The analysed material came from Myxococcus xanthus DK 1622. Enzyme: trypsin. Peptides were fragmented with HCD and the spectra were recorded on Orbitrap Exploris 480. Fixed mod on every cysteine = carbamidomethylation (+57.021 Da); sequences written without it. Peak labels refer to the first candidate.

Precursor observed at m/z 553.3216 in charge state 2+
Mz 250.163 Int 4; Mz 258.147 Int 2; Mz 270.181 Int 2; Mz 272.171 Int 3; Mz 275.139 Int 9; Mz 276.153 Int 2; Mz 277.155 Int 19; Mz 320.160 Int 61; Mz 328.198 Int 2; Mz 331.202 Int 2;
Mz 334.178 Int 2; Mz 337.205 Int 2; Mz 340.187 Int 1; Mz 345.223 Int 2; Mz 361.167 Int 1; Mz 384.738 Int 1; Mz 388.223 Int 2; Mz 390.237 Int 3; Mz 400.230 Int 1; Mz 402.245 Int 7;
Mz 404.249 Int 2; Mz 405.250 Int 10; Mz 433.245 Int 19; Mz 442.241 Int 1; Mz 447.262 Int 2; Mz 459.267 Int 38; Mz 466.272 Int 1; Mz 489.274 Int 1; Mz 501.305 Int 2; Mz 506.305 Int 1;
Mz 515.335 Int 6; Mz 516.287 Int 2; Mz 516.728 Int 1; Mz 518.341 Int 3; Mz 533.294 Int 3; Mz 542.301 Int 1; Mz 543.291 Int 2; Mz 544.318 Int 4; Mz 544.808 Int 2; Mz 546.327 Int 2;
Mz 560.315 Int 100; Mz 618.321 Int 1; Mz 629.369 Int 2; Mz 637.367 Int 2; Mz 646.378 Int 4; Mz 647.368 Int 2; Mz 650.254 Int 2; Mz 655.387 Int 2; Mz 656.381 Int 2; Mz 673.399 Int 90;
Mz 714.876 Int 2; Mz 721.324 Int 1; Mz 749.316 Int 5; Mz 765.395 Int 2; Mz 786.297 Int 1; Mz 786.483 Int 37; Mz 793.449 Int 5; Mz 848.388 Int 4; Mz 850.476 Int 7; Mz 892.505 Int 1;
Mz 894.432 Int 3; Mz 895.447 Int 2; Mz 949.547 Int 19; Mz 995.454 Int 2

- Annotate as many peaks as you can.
  345.223 → y3
402.245 → y4
459.267 → y5
560.315 → y6
673.399 → y7
337.205 → y7^2
786.483 → y8
949.547 → y9
320.160 → b3
433.245 → b4
546.327 → b5
328.198 → y3-NH3
442.241 → y5-NH3
542.301 → y6-H2O
543.291 → y6-NH3
655.387 → y7-H2O
384.738 → y8-H2O^2
466.272 → y9-H2O^2
629.369 → b6-H2O
405.250 → a4
544.318 → parent-H2O^2
544.808 → parent-NH3^2
277.155 → internal YL
390.237 → internal YLI

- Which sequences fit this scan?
  GVYLITGGLGR
Posterior probability: 0.99
Alternatives: none found
Probable co-eluting peptide: ETDAGHGVVFLEGLSK, 3+, precursor 553.62. Ions: y4 404.249, y5 533.294, y6 646.378, y7 793.449